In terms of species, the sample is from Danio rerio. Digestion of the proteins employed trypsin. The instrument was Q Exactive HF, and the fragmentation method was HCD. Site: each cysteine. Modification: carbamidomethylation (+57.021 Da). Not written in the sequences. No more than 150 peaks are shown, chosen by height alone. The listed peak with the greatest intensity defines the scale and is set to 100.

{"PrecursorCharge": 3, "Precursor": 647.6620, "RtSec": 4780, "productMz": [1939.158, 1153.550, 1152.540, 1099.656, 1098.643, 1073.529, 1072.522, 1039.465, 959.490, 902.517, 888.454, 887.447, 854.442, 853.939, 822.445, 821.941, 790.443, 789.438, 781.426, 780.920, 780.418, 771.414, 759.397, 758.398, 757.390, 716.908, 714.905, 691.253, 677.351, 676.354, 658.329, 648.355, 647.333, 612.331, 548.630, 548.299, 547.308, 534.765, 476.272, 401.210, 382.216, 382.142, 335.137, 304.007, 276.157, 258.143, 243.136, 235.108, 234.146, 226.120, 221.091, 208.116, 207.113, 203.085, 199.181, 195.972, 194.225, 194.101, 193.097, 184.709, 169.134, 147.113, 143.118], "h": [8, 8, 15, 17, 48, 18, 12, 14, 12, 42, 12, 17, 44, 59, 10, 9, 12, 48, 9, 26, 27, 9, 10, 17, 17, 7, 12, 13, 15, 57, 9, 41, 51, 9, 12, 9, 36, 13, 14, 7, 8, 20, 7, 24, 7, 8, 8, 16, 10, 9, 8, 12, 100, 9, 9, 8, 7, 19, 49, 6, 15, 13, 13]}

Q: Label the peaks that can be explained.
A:
* 147.113 = y1
* 207.113 = a2
* 208.116 = a2 M+1
* 235.108 = b2
* 243.136 = LE internal
* 258.143 = y2-H2O
* 276.157 = y2
* 382.142 = b3
* 476.272 = y4
* 547.308 = y5
* 658.329 = y6-H2O
* 676.354 = y6
* 677.351 = y6 M+1
* 714.905 = y13++
* 771.414 = y7-H2O
* 780.418 = y14++
* 780.920 = y14++ M+1
* 781.426 = y14++ M+2
* 789.438 = y7
* 790.443 = y7 M+1
* 821.941 = y15-CH4SO++
* 822.445 = y15-CH4SO++ M+1
* 853.939 = y15++
* 854.442 = y15++ M+1
* 902.517 = y8
* 1039.465 = b9
* 1098.643 = y10
* 1099.656 = y10 M+1
* 1152.540 = b10
* 1153.550 = b10 M+1

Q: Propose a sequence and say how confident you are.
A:
- SFM(ox)MSDKPVLLEASLEK: high